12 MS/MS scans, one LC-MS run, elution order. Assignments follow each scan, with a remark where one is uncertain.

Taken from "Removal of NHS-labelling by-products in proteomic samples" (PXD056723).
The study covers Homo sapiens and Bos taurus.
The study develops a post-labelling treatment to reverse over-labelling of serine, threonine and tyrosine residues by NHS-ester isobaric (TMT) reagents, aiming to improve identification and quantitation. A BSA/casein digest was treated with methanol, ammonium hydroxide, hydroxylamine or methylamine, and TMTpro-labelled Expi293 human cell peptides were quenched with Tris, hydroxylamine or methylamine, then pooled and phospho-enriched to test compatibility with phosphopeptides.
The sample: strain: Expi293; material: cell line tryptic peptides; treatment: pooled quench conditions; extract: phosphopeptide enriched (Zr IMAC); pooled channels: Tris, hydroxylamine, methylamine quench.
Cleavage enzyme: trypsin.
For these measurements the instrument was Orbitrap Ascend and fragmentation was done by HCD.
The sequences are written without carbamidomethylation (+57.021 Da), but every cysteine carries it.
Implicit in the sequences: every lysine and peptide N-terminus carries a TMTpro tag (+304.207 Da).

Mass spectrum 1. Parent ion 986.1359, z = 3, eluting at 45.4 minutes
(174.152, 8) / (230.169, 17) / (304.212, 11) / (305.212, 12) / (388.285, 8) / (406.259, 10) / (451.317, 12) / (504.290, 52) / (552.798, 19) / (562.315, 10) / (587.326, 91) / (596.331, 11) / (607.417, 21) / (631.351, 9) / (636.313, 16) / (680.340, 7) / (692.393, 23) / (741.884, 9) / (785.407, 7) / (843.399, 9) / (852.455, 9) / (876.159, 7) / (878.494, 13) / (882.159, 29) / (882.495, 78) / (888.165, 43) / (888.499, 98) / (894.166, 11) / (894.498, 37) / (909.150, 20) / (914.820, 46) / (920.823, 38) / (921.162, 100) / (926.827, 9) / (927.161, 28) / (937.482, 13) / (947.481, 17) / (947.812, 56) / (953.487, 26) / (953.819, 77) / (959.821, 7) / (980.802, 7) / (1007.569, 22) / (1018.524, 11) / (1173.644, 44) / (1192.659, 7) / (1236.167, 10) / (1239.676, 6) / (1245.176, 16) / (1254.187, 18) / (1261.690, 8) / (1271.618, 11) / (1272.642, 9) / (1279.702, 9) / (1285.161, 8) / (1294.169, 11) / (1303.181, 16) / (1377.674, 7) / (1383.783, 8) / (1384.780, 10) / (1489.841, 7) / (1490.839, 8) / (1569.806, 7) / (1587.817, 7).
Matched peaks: y2^2 304.212, whole tag 305.212, b1 406.259, y1 451.317, y6^2 504.290, b3-H3PO4 562.315, y8-H3PO4^2 587.326, y2 607.417, y8^2 636.313, y10-H3PO4^2 692.393, b9^2 843.399, p-H3PO4^3 953.487, p-H3PO4^3 M+1 953.819, y6 1007.569, y8-H3PO4 1173.644, y8 1271.618, b7-H3PO4 1377.674, y10-H3PO4 1383.783, y10-H3PO4 M+1 1384.780, b9-H3PO4 1587.817
Peptide call: TSS(+79.97)KESS(+79.97)PIPS(+79.97)PTSDRK (0.35); TS(+79.97)SKESS(+79.97)PIPS(+79.97)PTSDRK (0.30); TSSKES(+79.97)S(+79.97)PIPS(+79.97)PTSDRK (0.10); TSS(+79.97)KES(+79.97)SPIPS(+79.97)PTSDRK (0.05)

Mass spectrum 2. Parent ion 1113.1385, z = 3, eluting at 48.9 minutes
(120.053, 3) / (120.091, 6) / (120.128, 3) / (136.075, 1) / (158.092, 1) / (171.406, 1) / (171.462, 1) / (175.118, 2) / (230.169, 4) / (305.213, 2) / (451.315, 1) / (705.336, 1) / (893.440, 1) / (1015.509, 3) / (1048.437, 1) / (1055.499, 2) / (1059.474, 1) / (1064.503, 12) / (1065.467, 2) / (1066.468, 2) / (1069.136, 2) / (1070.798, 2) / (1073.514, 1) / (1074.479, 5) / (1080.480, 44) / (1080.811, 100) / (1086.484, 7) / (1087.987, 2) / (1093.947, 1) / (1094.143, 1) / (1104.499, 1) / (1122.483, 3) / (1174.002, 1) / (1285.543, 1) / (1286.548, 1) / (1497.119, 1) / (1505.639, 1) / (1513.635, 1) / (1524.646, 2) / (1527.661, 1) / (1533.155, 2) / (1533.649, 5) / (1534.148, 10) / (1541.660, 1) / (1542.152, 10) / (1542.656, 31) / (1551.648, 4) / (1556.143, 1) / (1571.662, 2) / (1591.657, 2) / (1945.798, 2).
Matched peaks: Imm-Y 136.075, y1-NH3 158.092, y1 175.118, whole tag 305.213, b12-H3PO4^2 705.336, b7-H3PO4 893.440, y13-NH3 1048.437, b19-H3PO4^2 1059.474, y13 1065.467, y13 M+1 1066.468, p-H3PO4^3 1080.480, p-H3PO4^3 M+1 1080.811, b20-H3PO4^2 1087.987, y14 1122.483, y26^2 1174.002, y15 1285.543, y15 M+1 1286.548, y18 1513.635, b32-H3PO4^2 1533.155, b32-H3PO4^2 M+1 1533.649, b32-H3PO4^2 M+2 1534.148
Peptide call: SGNFGGS(+79.97)RN(+0.98)MGGPYGGGNYGPGGSGGSGGYGGR (0.35); SGNFGGS(+79.97)RNMGGPYGGGN(+0.98)YGPGGSGGSGGYGGR (0.10); S(+79.97)GNFGGSRNMGGPYGGGNYGPGGSGGSGGYGGR picked at isotope +1 (0.05); SGNFGGS(+79.97)RNMGGPYGGGNYGPGGSGGSGGYGGR picked at isotope +1 (0.05)

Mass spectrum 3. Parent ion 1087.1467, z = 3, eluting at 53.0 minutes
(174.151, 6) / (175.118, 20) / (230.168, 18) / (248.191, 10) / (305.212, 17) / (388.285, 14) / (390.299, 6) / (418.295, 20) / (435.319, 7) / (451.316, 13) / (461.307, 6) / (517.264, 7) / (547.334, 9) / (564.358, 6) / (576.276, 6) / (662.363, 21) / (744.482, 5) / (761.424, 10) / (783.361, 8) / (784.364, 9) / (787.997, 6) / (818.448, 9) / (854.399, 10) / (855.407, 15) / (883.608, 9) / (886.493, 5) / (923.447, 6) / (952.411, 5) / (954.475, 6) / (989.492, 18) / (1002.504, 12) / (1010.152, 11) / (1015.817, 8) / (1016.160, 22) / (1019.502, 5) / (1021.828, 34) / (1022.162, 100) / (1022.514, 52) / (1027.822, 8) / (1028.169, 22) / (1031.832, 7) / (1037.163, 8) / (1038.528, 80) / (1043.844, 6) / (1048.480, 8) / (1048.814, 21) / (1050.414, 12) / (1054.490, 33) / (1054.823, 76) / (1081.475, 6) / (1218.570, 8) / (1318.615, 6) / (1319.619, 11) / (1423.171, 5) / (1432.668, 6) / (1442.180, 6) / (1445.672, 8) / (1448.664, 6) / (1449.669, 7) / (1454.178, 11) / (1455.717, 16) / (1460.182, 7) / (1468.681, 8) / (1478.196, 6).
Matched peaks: y1 175.118, whole tag 305.212, b1 461.307, y4 517.264, y6 783.361, y6 M+1 784.364, y7 854.399, y7 M+1 855.407, b6-H3PO4 886.493, y11 1318.615, y11 M+1 1319.619
Peptide call: RAPSTS(+79.97)PS(+79.97)FEGTQETYTVAHEENVR picked at isotope +2 (0.35); RAPS(+79.97)TSPS(+79.97)FEGTQETYTVAHEENVR picked at isotope +2 (0.15); RAPSTS(+79.97)PSFEGT(+79.97)QETYTVAHEENVR picked at isotope +2 (0.10); RAPST(+79.97)SPS(+79.97)FEGTQETYTVAHEENVR picked at isotope +2 (0.05)

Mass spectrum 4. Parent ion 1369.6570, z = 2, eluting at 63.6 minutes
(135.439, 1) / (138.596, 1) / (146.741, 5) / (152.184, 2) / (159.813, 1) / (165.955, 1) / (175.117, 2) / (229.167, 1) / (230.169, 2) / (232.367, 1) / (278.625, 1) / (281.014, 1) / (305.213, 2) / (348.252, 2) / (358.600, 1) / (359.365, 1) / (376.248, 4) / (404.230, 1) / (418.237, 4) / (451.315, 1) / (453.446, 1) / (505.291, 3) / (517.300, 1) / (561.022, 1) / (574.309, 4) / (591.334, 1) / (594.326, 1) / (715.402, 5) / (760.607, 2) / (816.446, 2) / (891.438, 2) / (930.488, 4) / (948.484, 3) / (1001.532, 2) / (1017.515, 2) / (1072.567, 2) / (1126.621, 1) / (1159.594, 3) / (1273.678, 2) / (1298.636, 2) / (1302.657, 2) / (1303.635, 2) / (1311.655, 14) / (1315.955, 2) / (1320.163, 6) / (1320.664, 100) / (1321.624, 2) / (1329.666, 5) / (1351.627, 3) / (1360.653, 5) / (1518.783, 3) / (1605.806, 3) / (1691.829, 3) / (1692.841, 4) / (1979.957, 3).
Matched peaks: y1 175.117, whole tag 305.213, a1 348.252, b1 376.248, y4 418.237, b2 505.291, y5 517.300, b3-H3PO4 574.309, y7 715.402, y8 816.446, y9 930.488, b7-H3PO4 948.484, y10 1001.532, y11 1072.567, y12 1159.594, p-H3PO4^2 1320.163, p-H3PO4^2 M+1 1320.664, p-NH3^2 1360.653, y18 1691.829, y18 M+1 1692.841
Peptide call: AES(+79.97)SSSISSSASLSAANTPTVGVSR picked at isotope +1 (0.60); AESS(+79.97)SSISSSASLSAANTPTVGVSR picked at isotope +1 (0.10); AESSS(+79.97)SISSSASLSAANTPTVGVSR picked at isotope +1 (0.10); AESSSS(+79.97)ISSSASLSAANTPTVGVSR picked at isotope +1 (0.10)

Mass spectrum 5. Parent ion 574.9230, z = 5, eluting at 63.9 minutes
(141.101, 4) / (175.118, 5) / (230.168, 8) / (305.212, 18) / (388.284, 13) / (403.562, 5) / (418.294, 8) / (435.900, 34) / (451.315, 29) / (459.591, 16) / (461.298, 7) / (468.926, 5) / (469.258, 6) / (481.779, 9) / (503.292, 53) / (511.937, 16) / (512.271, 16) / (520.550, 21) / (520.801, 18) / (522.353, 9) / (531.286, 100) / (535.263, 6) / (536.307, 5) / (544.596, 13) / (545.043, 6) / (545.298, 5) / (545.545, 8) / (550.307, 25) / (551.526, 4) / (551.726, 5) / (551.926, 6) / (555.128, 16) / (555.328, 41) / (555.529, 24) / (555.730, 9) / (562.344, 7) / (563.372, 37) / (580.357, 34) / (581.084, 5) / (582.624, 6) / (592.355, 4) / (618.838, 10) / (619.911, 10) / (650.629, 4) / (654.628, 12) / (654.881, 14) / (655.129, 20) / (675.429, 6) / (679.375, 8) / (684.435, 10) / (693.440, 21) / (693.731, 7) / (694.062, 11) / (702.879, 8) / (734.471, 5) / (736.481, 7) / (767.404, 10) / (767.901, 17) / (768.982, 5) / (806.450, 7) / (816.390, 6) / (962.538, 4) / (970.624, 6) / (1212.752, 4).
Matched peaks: whole tag 305.212, b1 418.294, y1 451.315, b6^2 481.779, b11^3 544.596, b7^2 550.307, p-H3PO4^5 555.128, p-H3PO4^5 M+1 555.328, p-H3PO4^5 M+2 555.529, p-H3PO4^5 M+3 555.730, y2-H2O 562.344, y4^2 563.372, y2 580.357, b3 592.355, b8^2 618.838, y5^2 619.911, y3-H2O 675.429, y6^2 684.435, y3 693.440, b10-H3PO4^2 702.879, b11-H3PO4^2 767.404, b11-H3PO4^2 M+1 767.901, b5 806.450, b11^2 816.390
Peptide call: LSSVDRHHS(+79.97)VEIKIEK picked at isotope +1 (0.99)

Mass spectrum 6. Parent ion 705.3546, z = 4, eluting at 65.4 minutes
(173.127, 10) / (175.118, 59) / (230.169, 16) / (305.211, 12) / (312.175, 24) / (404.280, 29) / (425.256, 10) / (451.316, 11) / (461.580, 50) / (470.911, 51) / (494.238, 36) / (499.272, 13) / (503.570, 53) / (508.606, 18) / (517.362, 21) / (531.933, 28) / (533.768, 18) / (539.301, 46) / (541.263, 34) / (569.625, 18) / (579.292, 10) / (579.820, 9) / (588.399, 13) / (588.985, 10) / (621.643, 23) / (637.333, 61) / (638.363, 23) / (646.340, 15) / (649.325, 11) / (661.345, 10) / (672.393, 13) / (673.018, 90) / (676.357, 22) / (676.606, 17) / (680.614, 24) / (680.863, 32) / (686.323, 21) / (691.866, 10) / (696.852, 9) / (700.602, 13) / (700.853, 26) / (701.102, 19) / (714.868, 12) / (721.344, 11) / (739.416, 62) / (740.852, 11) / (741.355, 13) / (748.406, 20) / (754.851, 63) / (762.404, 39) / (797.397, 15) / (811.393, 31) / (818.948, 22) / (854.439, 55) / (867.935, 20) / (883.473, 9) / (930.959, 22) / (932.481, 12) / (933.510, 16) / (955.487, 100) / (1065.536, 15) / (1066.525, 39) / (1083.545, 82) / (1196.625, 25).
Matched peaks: y1 175.118, whole tag 305.211, y2 312.175, b1 404.280, y3 425.256, b10^3 503.570, b2 517.362, y9-NH3^2 533.768, y4 539.301, b11^3 541.263, b8-H3PO4^2 579.820, b3 588.399, b13^3 621.643, b9-H3PO4^2 637.333, y5 638.363, p-H3PO4^4 680.614, p-H3PO4^4 M+1 680.863, b9^2 686.323, p-H2O^4 700.602, p-NH3^4 700.853, p-NH3^4 M+1 701.102, y6 739.416, b10^2 754.851, b11-H3PO4^2 762.404, b11^2 811.393, b12-H3PO4^2 818.948, y7 854.439, b12^2 867.935, b6 933.510, y8 955.487, y9-H2O 1065.536, y9-NH3 1066.525, y9 1083.545, y10 1196.625
Peptide call: VLATEDRS(+79.97)DHLIQTDTVNLHR picked at isotope +1 (0.85); VLAT(+79.97)EDRSDHLIQTDTVNLHR picked at isotope +1 (0.10)

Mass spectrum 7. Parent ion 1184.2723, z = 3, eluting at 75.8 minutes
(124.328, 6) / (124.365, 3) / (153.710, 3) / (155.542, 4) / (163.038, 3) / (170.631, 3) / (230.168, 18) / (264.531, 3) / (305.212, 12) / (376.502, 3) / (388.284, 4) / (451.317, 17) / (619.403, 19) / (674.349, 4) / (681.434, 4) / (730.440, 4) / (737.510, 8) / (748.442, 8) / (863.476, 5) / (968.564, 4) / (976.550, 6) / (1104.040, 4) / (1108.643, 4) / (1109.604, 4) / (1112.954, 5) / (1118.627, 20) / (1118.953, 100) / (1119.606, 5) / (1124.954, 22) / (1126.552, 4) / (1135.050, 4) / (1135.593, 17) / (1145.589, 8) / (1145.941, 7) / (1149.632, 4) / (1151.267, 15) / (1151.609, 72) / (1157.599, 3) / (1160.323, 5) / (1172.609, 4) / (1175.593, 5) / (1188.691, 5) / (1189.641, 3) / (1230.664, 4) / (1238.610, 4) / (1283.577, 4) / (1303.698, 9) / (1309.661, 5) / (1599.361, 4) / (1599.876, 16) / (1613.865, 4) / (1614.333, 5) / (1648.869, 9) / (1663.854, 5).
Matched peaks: whole tag 305.212, y1 451.317, y3 619.403, y4-H2O 730.440, b1 737.510, y4 748.442, y5 863.476, y12^2 968.564, y6 976.550, b5 1108.643, p-H3PO4^3 1151.267, p-H3PO4^3 M+1 1151.609, y16-H3PO4^2 1172.609, y8 1188.691
Peptide call: KGNAEGS(+79.97)S(+79.97)DEEGKLVIDEPAK picked at isotope +1 (0.90)

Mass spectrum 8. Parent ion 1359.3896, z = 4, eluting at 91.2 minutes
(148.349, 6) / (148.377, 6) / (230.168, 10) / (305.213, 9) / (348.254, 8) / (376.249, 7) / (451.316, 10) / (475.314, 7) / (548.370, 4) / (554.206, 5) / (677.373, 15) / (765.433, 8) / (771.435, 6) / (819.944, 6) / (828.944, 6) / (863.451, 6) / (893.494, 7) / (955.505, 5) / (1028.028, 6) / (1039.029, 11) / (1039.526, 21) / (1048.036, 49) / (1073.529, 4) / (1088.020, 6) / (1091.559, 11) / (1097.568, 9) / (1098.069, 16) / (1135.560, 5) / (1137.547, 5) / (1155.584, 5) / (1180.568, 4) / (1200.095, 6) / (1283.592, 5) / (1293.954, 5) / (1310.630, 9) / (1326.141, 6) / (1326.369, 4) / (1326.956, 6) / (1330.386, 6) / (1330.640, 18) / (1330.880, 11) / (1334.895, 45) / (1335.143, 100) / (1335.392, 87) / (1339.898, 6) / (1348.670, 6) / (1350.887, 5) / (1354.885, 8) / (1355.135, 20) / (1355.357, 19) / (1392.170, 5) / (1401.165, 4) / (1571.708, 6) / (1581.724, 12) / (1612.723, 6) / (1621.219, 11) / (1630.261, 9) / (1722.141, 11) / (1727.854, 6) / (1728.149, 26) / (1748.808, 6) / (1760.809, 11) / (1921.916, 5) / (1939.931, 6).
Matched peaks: whole tag 305.213, a1 348.254, b1 376.249, y1 451.316, b2 475.314, int(PPEDD) 554.206, b4 677.373, y4 765.433, y9^2 771.435, y10-H2O^2 819.944, y10^2 828.944, b5 863.451, y6 893.494, b11^2 955.505, y14-H2O^2 1039.029, y14-NH3^2 1039.526, y14^2 1048.036, b7 1091.559, y15^2 1097.568, y15^2 M+1 1098.069, b15^2 1135.560, y19-H2O^2 1326.141, b9-H2O 1330.640, y19^2 1335.143, b9 1348.670, p-NH3^4 1354.885, p-NH3^4 M+1 1355.135, b23-H3PO4^2 1571.708
Peptide call: AVSDWIDEQEKGSSEQAES(+79.97)DNMDVPPEDDSKEGAGEQK picked at isotope +1 (0.55); AVSDWIDEQEKGSS(+79.97)EQAESDNMDVPPEDDSKEGAGEQK picked at isotope +1 (0.15); AVSDWIDEQEKGS(+79.97)SEQAESDNMDVPPEDDSKEGAGEQK picked at isotope +1 (0.10)

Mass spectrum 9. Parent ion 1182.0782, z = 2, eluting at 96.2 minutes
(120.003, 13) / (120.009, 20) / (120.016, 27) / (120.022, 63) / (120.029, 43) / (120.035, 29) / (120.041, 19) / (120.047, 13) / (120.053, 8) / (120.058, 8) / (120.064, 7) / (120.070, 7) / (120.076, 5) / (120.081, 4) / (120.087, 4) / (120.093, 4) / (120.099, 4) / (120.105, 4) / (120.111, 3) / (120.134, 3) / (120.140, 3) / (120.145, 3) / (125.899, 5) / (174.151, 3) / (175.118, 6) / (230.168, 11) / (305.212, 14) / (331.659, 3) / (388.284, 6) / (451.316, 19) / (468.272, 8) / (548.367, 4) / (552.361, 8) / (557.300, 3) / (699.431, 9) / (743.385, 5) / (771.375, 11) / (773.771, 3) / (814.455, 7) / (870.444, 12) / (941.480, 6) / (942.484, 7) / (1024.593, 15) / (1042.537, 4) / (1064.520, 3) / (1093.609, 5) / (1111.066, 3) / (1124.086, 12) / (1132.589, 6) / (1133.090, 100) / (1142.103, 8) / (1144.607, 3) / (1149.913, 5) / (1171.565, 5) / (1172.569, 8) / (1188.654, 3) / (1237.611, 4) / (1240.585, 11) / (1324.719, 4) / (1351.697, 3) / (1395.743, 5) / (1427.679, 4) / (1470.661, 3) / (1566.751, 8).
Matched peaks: Imm-F 120.081, whole tag 305.212, y1 451.316, b1 468.272, y2 552.361, y3 699.431, a4 743.385, b4 771.375, y4 814.455, b5 870.444, b6 941.480, b6 M+1 942.484, y6 1024.593, y7-H3PO4 1093.609, p-H3PO4^2 1132.589, p-H3PO4^2 M+1 1133.090, b8 1171.565, p-H2O^2 1172.569, b9-H3PO4 1240.585
Peptide call: YSSEVATES(+79.97)PLDFTK picked at isotope +1 (0.99)

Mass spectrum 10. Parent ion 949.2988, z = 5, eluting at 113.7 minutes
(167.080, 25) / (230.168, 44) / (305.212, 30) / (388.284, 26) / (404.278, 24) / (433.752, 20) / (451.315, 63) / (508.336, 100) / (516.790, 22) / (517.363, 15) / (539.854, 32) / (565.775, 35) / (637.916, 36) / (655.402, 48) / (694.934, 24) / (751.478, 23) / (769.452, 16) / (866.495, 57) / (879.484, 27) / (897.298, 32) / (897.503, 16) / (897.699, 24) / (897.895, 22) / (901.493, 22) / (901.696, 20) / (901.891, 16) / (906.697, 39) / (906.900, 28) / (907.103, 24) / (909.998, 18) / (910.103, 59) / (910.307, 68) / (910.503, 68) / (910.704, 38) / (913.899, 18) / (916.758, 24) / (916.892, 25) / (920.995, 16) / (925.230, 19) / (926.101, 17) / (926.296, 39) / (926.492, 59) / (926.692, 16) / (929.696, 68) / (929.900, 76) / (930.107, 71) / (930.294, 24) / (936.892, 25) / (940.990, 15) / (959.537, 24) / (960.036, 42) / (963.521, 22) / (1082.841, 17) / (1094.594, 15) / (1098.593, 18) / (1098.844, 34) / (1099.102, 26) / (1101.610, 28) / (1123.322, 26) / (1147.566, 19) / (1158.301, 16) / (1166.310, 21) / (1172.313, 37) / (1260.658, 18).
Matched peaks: whole tag 305.212, b1 404.278, y5^2 433.752, y1 451.315, y2 508.336, y7-H3PO4^2 516.790, b2 517.363, b4^2 539.854, y7^2 565.775, b6^2 637.916, y3 655.402, b7^2 694.934, b8^2 751.478, y4 769.452, y5 866.495, b12^2 959.537, b12^2 M+1 960.036, b15-NH3^2 1101.610
Peptide call: VLKEPVNLEGDDTSLIHGKIPS(+79.97)EM(+15.99)PS(+79.97)PNFGK picked at isotope +1 (0.50); VLKEPVNLEGDDTS(+79.97)LIHGKIPSEM(+15.99)PS(+79.97)PNFGK picked at isotope +1 (0.30); VLKEPVNLEGDDT(+79.97)SLIHGKIPSEM(+15.99)PS(+79.97)PNFGK picked at isotope +1 (0.10)

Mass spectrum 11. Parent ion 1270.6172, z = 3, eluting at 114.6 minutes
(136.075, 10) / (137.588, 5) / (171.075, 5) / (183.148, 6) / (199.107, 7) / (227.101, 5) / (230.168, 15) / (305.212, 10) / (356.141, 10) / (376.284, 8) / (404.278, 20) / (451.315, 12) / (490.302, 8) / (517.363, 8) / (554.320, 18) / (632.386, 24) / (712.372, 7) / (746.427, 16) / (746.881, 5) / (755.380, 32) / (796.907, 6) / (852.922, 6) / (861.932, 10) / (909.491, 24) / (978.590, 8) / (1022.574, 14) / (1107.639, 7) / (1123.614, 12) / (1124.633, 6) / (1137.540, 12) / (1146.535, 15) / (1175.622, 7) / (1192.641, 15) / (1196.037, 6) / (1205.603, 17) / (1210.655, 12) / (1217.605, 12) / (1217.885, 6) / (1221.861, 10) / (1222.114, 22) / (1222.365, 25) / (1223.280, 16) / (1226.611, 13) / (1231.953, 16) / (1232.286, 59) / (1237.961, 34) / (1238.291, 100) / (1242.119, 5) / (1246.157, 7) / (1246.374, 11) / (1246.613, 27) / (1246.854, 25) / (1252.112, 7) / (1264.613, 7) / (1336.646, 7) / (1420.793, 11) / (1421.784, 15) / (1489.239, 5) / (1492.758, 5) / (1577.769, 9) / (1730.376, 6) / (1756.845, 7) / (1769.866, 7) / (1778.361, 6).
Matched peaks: Imm-Y 136.075, whole tag 305.212, int(PEE) 356.141, a1 376.284, b1 404.278, y1 451.315, b2 517.363, y7^2 554.320, b3 632.386, b4 746.427, y12-H3PO4^2 796.907, b5 909.491, y6 978.590, b6 1022.574, y7 1107.639, b7 1123.614, b8-H2O 1192.641, b8 1210.655, p-NH3^3 1264.613, b10 1420.793
Peptide call: VLDNYLTSPLPEEVDETS(+79.97)AEDEGVSQRK picked at isotope +1 (0.70); VLDNYLTSPLPEEVDET(+79.97)SAEDEGVSQRK picked at isotope +1 (0.30)

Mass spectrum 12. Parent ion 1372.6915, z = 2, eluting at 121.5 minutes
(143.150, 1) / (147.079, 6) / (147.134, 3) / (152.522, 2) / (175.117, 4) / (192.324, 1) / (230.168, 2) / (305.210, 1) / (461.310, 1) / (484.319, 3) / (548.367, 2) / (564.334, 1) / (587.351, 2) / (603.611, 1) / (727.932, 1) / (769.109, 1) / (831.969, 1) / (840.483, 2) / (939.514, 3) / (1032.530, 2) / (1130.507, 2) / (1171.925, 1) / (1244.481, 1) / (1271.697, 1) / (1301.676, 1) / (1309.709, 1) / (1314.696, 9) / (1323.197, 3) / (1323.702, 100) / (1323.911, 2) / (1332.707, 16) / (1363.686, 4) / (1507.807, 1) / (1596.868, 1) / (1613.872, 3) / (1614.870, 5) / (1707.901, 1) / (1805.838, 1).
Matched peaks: y1 175.117, whole tag 305.210, b1 461.310, y4 484.319, b3-H3PO4 587.351, y9 939.514, b8-H3PO4 1032.530, b8 1130.507, p-H3PO4^2 1323.197, p-H3PO4^2 M+1 1323.702, p-NH3^2 1363.686, y15 1613.872, y15 M+1 1614.870
Peptide call: RGS(+79.97)SGSVDETLFALPAASEPVIR picked at isotope +1 (0.50); RGSSGS(+79.97)VDETLFALPAASEPVIR picked at isotope +1 (0.20); RGSS(+79.97)GSVDETLFALPAASEPVIR picked at isotope +1 (0.15)